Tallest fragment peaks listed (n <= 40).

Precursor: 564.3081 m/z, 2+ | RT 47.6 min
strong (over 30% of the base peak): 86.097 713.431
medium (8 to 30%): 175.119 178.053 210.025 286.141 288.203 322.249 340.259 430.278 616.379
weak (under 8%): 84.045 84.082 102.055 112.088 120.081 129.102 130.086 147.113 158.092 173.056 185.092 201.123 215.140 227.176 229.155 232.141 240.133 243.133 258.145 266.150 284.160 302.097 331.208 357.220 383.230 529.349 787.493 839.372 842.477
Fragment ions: 86.097 (Imm-L/I); 713.431 (y7); 175.119 (y1); 286.141 (b3); 616.379 (y6); 430.278 (y4); 243.133 (int IE); 185.092 (int PS); 158.092 (y1-NH3); 215.140 (int IE-CO); 284.160 (int PSV); 842.477 (y8); 357.220 (y7²⁺); 266.150 (int PSV-H2O); 331.208 (y3); 383.230 (int PSVV); 258.145 (a3); 102.055 (Imm-E); 84.045 (Imm-E-H2O); 173.056 (b2); 232.141 (y2); 529.349 (y5); 112.088 (Imm-R-NH3)
Candidate peptides:
  GDIEPSVVVGR 99%
Modifications: none
Formula: C48H82N14O17
Theoretical neutral mass: 1126.5982 Da
Intensity explained: 68%
Bond coverage: 9 of 10
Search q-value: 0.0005
Protein match: Glycosyl transferase (gtf1, A0QPG4)
Residues: 12-22
Taxon: Mycolicibacterium smegmatis

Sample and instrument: Organism of origin: Mycolicibacterium smegmatis MC2 155. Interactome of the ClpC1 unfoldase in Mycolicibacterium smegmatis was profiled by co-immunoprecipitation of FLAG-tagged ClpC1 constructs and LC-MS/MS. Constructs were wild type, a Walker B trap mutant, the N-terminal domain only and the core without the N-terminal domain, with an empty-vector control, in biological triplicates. Sample details: strain: MC2155; treatment: anti-FLAG co-immunoprecipitation. Peptides were produced with trypsin as the protease. Which instrument? Q Exactive.